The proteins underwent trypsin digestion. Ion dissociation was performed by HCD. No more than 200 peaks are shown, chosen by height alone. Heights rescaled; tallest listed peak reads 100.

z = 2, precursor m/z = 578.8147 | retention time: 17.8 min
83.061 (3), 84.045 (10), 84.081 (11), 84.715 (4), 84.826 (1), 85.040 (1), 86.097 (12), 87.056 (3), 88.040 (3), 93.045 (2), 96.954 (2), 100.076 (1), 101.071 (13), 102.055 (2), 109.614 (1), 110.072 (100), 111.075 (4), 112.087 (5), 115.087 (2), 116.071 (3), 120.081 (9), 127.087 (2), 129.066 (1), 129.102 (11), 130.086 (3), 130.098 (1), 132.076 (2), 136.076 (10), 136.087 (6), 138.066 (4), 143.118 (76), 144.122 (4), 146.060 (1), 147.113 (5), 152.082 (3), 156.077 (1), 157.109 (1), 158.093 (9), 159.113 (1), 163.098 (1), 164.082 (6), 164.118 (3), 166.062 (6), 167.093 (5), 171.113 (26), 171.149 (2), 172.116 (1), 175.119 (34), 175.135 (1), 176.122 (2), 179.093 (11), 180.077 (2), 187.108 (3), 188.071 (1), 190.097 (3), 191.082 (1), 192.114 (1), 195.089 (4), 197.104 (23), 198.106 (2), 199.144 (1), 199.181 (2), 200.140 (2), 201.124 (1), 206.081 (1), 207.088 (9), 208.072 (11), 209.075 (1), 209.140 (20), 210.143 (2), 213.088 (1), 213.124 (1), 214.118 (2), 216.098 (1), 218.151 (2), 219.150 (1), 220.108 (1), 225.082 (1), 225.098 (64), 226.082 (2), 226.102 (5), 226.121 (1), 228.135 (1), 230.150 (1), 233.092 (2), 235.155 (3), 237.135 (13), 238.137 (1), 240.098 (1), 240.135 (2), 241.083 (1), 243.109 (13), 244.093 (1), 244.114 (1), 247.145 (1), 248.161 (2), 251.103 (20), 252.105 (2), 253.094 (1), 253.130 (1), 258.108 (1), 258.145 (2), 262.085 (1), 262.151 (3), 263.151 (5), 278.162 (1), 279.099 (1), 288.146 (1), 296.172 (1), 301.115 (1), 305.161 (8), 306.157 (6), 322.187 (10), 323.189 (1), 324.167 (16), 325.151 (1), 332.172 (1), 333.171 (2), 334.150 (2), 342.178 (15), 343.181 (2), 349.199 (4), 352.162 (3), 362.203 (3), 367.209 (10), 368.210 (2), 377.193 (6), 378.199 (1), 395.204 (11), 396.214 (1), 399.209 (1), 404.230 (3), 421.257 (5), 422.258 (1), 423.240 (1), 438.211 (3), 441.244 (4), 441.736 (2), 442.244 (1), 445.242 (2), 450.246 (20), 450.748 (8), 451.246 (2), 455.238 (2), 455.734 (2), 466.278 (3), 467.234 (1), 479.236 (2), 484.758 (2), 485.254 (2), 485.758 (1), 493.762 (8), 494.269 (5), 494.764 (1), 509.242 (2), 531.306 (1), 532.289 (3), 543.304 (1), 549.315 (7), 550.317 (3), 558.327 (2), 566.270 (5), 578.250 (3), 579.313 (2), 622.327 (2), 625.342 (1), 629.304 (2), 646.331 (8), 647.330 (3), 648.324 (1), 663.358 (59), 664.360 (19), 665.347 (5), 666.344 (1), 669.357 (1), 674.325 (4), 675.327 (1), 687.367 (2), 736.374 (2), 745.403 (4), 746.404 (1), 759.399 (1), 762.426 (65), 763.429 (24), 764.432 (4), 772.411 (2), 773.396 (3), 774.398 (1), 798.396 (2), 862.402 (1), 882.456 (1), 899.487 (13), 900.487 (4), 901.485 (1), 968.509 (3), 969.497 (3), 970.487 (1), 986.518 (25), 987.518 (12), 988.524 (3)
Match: AVSHVNQVFR
Est. probability: 0.99
Mods: none | Intensity explained: 74% | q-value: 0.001 | Precursor neutral mass: 1155.615 Da | Termini: one end was not made by the enzyme | Order not shown by the fragments: A1-V2
Fragment annotation: 84.045 Imm-Q-NH3; 87.056 Imm-N; 101.071 Imm-Q; 110.072 Imm-H; 111.075 Imm-H isotope; 112.087 Imm-R-NH3; 120.081 Imm-F; 143.118 a2; 144.122 a2 isotope; 157.109 y1-H2O; 158.093 y1-NH3; 159.113 internal-VS-CO; 171.113 b2; 172.116 b2 isotope; 175.119 y1; 176.122 y1 isotope; 187.108 internal-VS; 197.104 internal-SH-CO; 198.106 internal-SH-CO isotope; 200.140 internal-QV-CO; 207.088 internal-SH-H2O; 209.140 internal-HV-CO; 210.143 internal-HV-CO isotope; 214.118 internal-VN; 219.150 internal-VF-CO; 225.098 internal-SH; 226.102 internal-SH isotope; 228.135 internal-QV; 230.150 a3; 237.135 internal-HV; 238.137 internal-HV isotope; 240.135 b3-H2O; 243.109 internal-NQ; 244.114 internal-NQ isotope; 247.145 internal-VF; 258.145 b3; 305.161 y2-NH3; 306.157 internal-VSH-H2O; 322.187 y2; 323.189 y2 isotope; 324.167 internal-VSH; 342.178 internal-VNQ; 343.181 internal-VNQ isotope; 367.209 a4; 368.210 a4 isotope; 377.193 b4-H2O; 378.199 b4-H2O isotope; 395.204 b4; 404.230 y3-NH3; 421.257 y3; 422.258 y3 isotope; 438.211 internal-SHVN; 441.244 internal-VNQV; 441.736 y7-NH3++; 442.244 internal-VNQV isotope; 450.246 y7++; 450.748 y7++ isotope; 451.246 y7++ 2nd isotope; 479.236 internal-HVNQ; 484.758 y8-H2O++; 485.254 y8-NH3++; 485.758 y8-NH3++ isotope; 493.762 y8++; 531.306 y4-H2O; 532.289 y4-NH3; 549.315 y4; 550.317 y4 isotope; 646.331 y5-NH3; 647.330 y5-NH3 isotope; 663.358 y5; 664.360 y5 isotope; 736.374 b7; 745.403 y6-NH3; 746.404 y6-NH3 isotope; 762.426 y6; 763.429 y6 isotope; 764.432 y6 2nd isotope; 882.456 y7-NH3; 899.487 y7; 900.487 y7 isotope; 901.485 y7 2nd isotope; 968.509 y8-H2O; 969.497 y8-NH3; 986.518 y8; 987.518 y8 isotope; 988.524 y8 2nd isotope